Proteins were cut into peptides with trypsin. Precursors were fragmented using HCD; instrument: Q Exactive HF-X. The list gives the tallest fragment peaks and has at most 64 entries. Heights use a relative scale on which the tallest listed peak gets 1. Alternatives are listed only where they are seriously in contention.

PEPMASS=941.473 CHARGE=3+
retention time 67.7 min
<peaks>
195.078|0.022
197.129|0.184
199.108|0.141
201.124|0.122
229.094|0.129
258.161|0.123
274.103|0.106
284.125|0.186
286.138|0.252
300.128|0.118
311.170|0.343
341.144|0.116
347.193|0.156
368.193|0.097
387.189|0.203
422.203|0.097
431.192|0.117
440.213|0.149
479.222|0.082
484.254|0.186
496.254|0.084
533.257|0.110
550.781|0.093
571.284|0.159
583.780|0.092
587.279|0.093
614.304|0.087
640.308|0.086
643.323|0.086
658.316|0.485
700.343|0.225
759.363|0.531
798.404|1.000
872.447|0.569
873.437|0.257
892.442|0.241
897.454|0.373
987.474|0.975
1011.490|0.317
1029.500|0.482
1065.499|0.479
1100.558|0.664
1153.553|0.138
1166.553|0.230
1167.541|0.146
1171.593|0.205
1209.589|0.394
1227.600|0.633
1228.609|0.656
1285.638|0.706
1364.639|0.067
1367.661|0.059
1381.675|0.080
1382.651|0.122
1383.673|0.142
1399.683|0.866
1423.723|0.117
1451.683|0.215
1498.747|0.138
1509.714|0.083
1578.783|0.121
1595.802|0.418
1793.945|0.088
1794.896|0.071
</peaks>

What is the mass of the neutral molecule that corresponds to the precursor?
The neutral mass is 2821.397 Da, from (m/z − 1.00728) × 3.

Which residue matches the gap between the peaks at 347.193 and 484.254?
Gap: 137.061 | Match: histidine (H) | Residue mass: 137.059

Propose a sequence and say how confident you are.
VGPGEFANGLSPTPVNGGALDLTSSHAEK (0.98)

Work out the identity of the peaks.
347.193 -> y3 | 484.254 -> y4 | 571.284 -> y5 | 759.363 -> y7 | 872.447 -> y8 | 987.474 -> y9 | 1100.558 -> y10 | 550.781 -> y10(2+) | 1171.593 -> y11 | 1228.609 -> y12 | 1285.638 -> y13 | 643.323 -> y13(2+) | 1399.683 -> y14 | 700.343 -> y14(2+) | 1498.747 -> y15 | 1595.802 -> y16 | 798.404 -> y16(2+) | 897.454 -> y18(2+) | 311.170 -> b4 | 440.213 -> b5 | 587.279 -> b6 | 658.316 -> b7 | 1029.500 -> b11 | 1227.600 -> b13 | 1423.723 -> b15 | 1381.675 -> y14-H2O | 1382.651 -> y14-NH3 | 1578.783 -> y16-NH3 | 422.203 -> b5-H2O | 640.308 -> b7-H2O | 1011.490 -> b11-H2O | 1209.589 -> b13-H2O | 197.129 -> int PV | 199.108 -> int PT | 201.124 -> int LS | 229.094 -> int NGG | 284.125 -> int PGE | 286.138 -> int SPT | 300.128 -> int NGGA | 341.144 -> int GPGE | 368.193 -> int PVNG | 431.192 -> int PGEF | 496.254 -> int PVNGGA

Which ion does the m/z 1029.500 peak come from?
m/z 1029.500 is assigned as b11, that is, the first 11 residues (VGPGEFANGLS), charge 1+.

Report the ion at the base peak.
m/z 798.404 is y16(2+): the last 16 residues (PVNGGALDLTSSHAEK), charge 2+.

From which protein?
Sal-like protein 1 (Sall1, Q9ER74), residues 950 to 978; the same sequence is also encoded elsewhere (other genes: 1).